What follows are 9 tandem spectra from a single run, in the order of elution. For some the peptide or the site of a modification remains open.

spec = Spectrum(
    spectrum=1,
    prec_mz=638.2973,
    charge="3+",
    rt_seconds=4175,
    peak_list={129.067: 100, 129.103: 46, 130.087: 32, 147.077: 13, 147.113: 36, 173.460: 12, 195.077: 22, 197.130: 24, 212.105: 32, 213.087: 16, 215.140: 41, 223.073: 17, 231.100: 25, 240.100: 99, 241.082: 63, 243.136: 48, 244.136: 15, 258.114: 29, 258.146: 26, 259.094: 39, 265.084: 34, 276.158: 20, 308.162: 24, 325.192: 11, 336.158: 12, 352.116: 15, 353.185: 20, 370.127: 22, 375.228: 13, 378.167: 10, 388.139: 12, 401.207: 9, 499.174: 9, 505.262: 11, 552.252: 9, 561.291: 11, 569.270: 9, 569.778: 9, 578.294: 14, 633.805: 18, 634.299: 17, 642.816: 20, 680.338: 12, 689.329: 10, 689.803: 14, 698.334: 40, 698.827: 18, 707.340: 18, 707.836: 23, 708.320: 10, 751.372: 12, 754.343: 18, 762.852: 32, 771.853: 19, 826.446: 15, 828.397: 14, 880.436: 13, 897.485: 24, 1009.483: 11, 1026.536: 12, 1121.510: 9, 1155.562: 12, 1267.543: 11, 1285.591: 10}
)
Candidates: no reliable match

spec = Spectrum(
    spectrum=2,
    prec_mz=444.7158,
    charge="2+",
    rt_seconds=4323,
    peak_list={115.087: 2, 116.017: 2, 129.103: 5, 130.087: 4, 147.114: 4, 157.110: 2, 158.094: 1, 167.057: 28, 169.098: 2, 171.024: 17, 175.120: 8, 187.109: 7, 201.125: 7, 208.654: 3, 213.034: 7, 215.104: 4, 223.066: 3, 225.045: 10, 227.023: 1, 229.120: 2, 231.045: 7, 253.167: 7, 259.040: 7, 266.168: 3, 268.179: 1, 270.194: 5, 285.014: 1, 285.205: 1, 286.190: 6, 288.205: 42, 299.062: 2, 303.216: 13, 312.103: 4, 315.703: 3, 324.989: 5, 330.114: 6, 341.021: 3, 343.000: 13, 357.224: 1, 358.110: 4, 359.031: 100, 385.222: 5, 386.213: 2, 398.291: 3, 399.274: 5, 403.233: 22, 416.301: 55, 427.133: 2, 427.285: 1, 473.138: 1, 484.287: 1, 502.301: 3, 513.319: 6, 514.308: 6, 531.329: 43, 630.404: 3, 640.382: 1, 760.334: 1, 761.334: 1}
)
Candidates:
#1 C[+58.0055]D[-18.0106]VDIRK [90%]
Mods: carboxymethylation on C1 and dehydration on D2
Chemical formula: C36H61N11O13S
Backbone bonds with an ion: 5 of 6
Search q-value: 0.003
Assignments: 147.114 is y1, 303.216 is y2, 416.301 is y3, 531.329 is y4, 266.168 is y4++, 630.404 is y5, 315.703 is y5++, 259.040 is b2, 358.110 is b3, 473.138 is b4, 129.103 is y1-H2O, 130.087 is y1-NH3, 285.205 is y2-H2O, 286.190 is y2-NH3, 398.291 is y3-H2O, 399.274 is y3-NH3, 513.319 is y4-H2O, 231.045 is a2, 330.114 is a3, 385.222 is DIR internal

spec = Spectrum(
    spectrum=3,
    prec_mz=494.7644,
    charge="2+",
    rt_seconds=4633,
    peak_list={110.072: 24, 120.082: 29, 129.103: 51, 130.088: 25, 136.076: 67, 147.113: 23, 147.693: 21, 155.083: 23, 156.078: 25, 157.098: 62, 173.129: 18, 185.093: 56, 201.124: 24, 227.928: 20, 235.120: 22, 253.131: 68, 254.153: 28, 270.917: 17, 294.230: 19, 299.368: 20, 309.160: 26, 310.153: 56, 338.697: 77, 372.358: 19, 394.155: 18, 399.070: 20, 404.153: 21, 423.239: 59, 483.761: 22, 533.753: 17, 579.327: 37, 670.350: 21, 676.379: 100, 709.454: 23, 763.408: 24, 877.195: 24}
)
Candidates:
#1 GAPSPGVLGPH [99%]
Mods: none
Chemical formula: C44H69N13O13
Backbone bonds with an ion: 7 of 10
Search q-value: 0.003
Assignments: 156.078 is y1, 253.131 is y2, 310.153 is y3, 423.239 is y4, 579.327 is y6, 676.379 is y7, 338.697 is y7++, 763.408 is y8, 235.120 is y2-H2O, 254.153 is PGV internal, 110.072 is immonium H

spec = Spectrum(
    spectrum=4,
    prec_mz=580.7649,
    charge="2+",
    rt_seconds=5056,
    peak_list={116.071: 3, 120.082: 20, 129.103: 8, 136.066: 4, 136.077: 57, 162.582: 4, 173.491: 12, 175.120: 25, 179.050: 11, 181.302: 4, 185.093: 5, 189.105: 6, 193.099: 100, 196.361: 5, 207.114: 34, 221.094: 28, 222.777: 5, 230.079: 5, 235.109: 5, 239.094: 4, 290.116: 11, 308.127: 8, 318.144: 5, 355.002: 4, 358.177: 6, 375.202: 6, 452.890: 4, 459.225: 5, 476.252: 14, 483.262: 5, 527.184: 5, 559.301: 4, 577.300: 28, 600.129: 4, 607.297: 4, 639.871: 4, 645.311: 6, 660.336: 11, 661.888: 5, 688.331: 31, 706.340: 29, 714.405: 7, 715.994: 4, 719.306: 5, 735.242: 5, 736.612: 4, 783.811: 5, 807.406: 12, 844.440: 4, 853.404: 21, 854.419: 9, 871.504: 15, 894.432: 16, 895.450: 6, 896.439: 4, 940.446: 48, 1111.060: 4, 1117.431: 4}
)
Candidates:
#1 GYSFT[+27.9949]TTAER [90%]
Mods: formylation on T5
Chemical formula: C50H73N13O19
Backbone bonds with an ion: 7 of 9
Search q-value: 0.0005
Assignments: 175.120 is y1, 375.202 is y3, 476.252 is y4, 577.300 is y5, 706.340 is y6, 853.404 is y7, 940.446 is y8, 221.094 is b2, 308.127 is b3, 358.177 is y3-NH3, 459.225 is y4-NH3, 688.331 is y6-H2O, 290.116 is b3-H2O, 193.099 is a2, 207.114 is SF-CO internal, 235.109 is SF internal, 120.082 is immonium F, 136.077 is immonium Y

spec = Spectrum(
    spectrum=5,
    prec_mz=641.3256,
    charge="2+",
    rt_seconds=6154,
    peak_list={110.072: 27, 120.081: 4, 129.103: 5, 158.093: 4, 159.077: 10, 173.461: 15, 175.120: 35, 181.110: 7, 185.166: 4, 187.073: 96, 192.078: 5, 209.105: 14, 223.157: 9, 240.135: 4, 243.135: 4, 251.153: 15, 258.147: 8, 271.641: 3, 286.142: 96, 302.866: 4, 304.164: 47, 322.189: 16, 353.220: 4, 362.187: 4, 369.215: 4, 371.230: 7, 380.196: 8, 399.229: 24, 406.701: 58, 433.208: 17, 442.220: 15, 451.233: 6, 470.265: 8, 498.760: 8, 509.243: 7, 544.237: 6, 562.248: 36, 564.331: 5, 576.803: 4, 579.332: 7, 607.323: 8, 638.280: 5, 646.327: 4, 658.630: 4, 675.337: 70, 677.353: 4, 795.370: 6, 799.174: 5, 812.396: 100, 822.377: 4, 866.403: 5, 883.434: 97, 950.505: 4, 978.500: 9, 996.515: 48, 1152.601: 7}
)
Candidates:
#1 [+27.9949]-TGVLAHLEEER [85%]
Mods: formylation on the N-terminus
Chemical formula: C54H88N16O20
Backbone bonds with an ion: 10 of 10
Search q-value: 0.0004
Assignments: 175.120 is y1, 304.164 is y2, 433.208 is y3, 562.248 is y4, 675.337 is y5, 812.396 is y6, 406.701 is y6++, 883.434 is y7, 442.220 is y7++, 996.515 is y8, 498.760 is y8++, 1152.601 is y10, 576.803 is y10++, 187.073 is b2, 286.142 is b3, 399.229 is b4, 470.265 is b5, 607.323 is b6, 978.500 is b9, 158.093 is y1-NH3, 544.237 is y4-H2O, 795.370 is y6-NH3, 866.403 is y7-NH3, 159.077 is a2, 258.147 is a3, 371.230 is a4, 579.332 is a6, 950.505 is a9, 181.110 is AH-CO internal, 209.105 is AH internal, 223.157 is HL-CO internal, 243.135 is LE internal, 251.153 is HL internal, 322.189 is LAH internal, 362.187 is HLE-H2O internal, 380.196 is HLE internal, 451.233 is AHLE internal, 509.243 is HLEE internal, 110.072 is immonium H

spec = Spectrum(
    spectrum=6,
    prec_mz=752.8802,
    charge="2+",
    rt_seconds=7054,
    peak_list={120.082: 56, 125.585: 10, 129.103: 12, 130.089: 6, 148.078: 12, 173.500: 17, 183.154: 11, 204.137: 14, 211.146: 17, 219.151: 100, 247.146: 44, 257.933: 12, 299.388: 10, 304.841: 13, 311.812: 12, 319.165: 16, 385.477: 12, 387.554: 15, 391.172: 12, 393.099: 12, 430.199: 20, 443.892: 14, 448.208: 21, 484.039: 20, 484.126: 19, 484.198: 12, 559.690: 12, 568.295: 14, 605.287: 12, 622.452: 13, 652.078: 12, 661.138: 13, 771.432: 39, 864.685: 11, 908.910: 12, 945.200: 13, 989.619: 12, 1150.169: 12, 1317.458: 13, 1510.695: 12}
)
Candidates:
#1 FVVDGDTPLIEN[+0.9840]GK [90%]
Mods: deamidation on N12
Chemical formula: C67H105N15O24
Backbone bonds with an ion: 5 of 13
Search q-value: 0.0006
Assignments: 204.137 is y2, 319.165 is y3, 448.208 is y4, 771.432 is y7, 247.146 is b2, 129.103 is y1-H2O, 130.089 is y1-NH3, 430.199 is y4-H2O, 219.151 is a2, 211.146 is PL internal, 120.082 is immonium F

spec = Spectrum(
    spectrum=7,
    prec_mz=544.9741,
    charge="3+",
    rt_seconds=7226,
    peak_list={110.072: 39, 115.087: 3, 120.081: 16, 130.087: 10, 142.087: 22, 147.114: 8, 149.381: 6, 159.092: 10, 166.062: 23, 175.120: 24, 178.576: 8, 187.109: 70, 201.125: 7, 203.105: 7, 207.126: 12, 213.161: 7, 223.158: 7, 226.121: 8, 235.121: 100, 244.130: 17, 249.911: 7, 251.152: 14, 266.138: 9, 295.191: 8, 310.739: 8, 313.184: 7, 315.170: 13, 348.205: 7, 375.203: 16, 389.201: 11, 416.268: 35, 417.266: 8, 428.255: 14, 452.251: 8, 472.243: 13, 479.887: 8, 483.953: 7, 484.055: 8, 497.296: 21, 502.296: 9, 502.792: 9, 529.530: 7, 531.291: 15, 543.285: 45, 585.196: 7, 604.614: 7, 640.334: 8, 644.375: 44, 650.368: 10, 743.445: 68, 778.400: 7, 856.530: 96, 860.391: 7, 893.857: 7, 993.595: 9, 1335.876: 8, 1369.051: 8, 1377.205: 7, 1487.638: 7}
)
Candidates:
#1 AGK[+58.0055]LDPHLVLDQLR [70%]
Assignments: 175.120 is y1, 416.268 is y3, 531.291 is y4, 644.375 is y5, 743.445 is y6, 856.530 is y7, 993.595 is y8, 497.296 is y8++, 315.170 is b3, 428.255 is b4, 543.285 is b5, 640.334 is b6, 389.201 is b7++, 207.126 is PH-CO internal, 213.161 is LV internal, 223.158 is HL-CO internal, 235.121 is PH internal, 244.130 is GK[+58.0055] internal, 251.152 is HL internal, 348.205 is PHL internal, 472.243 is GK[+58.0055]LD internal, 110.072 is immonium H

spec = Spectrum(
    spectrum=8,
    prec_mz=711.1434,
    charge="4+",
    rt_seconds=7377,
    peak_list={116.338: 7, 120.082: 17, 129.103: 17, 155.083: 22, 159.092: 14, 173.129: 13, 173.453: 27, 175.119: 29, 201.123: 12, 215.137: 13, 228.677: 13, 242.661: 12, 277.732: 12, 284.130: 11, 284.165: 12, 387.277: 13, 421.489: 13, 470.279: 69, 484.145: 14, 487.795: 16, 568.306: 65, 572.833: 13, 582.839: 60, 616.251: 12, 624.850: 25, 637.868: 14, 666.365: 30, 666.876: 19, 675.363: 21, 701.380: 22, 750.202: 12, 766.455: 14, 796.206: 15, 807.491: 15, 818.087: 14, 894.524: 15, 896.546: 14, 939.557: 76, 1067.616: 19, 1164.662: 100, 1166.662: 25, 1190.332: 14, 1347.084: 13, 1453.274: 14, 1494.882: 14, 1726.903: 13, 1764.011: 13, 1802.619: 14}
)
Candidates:
#1 RPKPLVDPAC[+58.0055]ITSIQPGAPK[+226.0776]TIVR [40%]
Assignments: 175.119 is y1, 387.277 is y3, 939.557 is y6, 470.279 is y6++, 1067.616 is y8, 1164.662 is y9, 582.839 is y9++, 487.795 is b9++, 568.306 is b10++, 624.850 is b11++, 675.363 is b12++, 637.868 is y10-H2O++, 666.365 is b12-H2O++, 155.083 is PG internal

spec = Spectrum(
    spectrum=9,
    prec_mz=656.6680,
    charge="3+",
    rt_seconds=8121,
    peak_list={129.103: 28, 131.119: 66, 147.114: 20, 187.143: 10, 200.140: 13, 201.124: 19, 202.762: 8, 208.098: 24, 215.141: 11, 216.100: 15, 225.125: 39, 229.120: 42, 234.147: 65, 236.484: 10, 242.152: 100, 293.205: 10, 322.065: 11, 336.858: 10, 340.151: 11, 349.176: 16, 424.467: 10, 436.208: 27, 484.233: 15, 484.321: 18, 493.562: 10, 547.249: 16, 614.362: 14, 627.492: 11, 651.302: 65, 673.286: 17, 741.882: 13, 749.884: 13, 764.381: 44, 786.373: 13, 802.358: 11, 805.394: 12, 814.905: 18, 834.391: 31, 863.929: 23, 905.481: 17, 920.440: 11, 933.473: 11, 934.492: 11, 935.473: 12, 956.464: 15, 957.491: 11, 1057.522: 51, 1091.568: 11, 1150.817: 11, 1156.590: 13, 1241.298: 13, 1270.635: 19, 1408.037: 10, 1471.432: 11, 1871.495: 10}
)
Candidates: none found

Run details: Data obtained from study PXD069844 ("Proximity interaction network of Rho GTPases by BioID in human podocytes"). Sample from Homo sapiens. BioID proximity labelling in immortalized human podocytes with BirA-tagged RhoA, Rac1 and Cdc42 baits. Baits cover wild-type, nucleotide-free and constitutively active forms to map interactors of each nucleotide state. Doxycycline-induced BirA-Rho GTPase, 50 uM biotin 16 h, RIPA lysis, streptavidin pulldown, gel stacking band, trypsin digestion, nanoLC 3 h gradient, Orbitrap Fusion HCD, Mascot search. Conditions of this sample: material: immortalized podocytes, streptavidin pulldown; treatment: BioID bait Cdc42; genotype: nucleotide-free mutant. Enzyme used for proteolysis: trypsin. What were the spectra measured on? Orbitrap Fusion.